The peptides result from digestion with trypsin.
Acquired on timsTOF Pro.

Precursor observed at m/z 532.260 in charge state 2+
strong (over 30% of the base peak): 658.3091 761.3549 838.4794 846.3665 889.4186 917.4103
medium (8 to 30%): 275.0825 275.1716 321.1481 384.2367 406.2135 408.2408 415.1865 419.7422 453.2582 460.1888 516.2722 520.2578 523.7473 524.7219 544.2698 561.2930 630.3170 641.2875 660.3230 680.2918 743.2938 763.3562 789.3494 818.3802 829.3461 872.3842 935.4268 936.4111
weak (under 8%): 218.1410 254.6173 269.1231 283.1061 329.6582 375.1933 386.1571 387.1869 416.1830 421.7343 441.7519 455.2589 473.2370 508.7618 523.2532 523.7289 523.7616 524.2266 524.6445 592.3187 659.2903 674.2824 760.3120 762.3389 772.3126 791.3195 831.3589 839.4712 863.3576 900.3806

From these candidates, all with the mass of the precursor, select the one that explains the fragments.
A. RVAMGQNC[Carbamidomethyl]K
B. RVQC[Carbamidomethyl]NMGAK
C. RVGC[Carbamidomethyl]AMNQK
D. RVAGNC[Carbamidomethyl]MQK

B
Counting the matched b and y ions gives 1 for A, 11 for B, 6 for C and 8 for D.

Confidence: confident, 99%
Annotated peaks:
- 275.0825: internal C[Carbamidomethyl]N
- 275.1716: y3
- 321.1481: b5-NH3(2+)
- 329.6582: b5(2+)
- 384.2367: b3
- 406.2135: y4
- 516.2722: a4
- 520.2578: y5
- 523.2532: prec-H2O(2+)
- 523.7473: prec-NH3(2+)
- 544.2698: b4
- 630.3170: a5
- 641.2875: b5-NH3
- 658.3091: b5
- 680.2918: y6
- 761.3549: a6
- 789.3494: b6
- 791.3195: y7-NH3
- 818.3802: a7
- 829.3461: b7-NH3
- 846.3665: b7
- 889.4186: a8
- 900.3806: b8-NH3
- 917.4103: b8